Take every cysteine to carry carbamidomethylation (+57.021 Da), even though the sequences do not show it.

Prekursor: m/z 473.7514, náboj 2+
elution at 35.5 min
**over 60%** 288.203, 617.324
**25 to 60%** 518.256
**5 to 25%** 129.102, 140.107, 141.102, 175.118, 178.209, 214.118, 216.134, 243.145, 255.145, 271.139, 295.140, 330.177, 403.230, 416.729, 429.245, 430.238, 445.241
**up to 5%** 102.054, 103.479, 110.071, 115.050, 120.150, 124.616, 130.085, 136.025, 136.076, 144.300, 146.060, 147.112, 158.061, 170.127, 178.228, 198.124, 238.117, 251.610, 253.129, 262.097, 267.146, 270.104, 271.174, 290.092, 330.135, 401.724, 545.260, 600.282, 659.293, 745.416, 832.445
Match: SK(gg)VDDLR
Probability: 0.99
Alternatives: n/a
Modifications: a diglycine remnant of ubiquitin on K2
Chemical formula: C38H67N13O15
Monoisotopic mass: 945.4880 Da
Error: +0.3 ppm
Intensity explained: 57%
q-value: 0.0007
Order taken from the database: none
Peak assignments:
y1	175.118
y2-NH3	271.174
y2	288.203
b2	330.177
y3	403.230
b3	429.245
y6 2+	430.238
y4	518.256
y5	617.324
b5	659.293

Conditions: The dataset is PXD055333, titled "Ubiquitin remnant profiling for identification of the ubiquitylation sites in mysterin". The biological source of the sample is Homo sapiens. Sample details: strain: HEK293T; material: cells; genotype: mysterin RING finger mutant (H4014N) overexpression; extract: K-ε-GG ubiquitin remnant peptide enrichment. Protease: trypsin. Spectra were recorded on Orbitrap Fusion Lumos using HCD fragmentation.